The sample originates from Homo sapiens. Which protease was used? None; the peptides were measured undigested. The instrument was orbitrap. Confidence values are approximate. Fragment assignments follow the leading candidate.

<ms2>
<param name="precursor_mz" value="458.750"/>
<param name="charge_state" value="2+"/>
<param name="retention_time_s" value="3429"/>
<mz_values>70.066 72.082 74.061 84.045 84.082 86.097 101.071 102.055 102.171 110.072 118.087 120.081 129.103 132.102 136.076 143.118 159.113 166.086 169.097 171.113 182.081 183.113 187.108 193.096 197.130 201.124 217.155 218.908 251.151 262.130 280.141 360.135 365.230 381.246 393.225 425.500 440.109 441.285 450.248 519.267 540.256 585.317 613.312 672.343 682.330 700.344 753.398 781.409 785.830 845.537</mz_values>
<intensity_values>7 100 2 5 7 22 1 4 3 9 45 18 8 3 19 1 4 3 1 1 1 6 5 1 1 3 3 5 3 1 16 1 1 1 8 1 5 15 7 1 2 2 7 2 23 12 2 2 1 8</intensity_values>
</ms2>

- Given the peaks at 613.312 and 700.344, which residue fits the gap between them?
  The gap comes to 87.032. The residue that fits is serine (S), residue mass 87.032.

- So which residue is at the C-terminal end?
  V, that is, valine.

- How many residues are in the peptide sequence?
  Peptide length = 9 residues.

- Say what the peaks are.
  [(72.082, "V immonium"), (86.097, "L/I immonium"), (110.072, "H immonium"), (118.087, "y1"), (136.076, "Y immonium"), (143.118, "int(LG-CO)"), (159.113, "int(SV-CO)"), (169.097, "int(SV-H2O)"), (171.113, "int(LG)"), (187.108, "int(SV)"), (217.155, "y2"), (251.151, "int(HL)"), (262.130, "b3-H2O"), (280.141, "b3"), (365.230, "a4"), (393.225, "b4"), (450.248, "b5"), (585.317, "a6"), (613.312, "b6"), (682.330, "b7-H2O"), (700.344, "b7"), (781.409, "b8-H2O")]

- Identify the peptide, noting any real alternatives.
  1. AAHLGYSVV, near certain, 99%

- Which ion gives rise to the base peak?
  At m/z 72.082: V immonium, corresponding to the immonium ion of valine.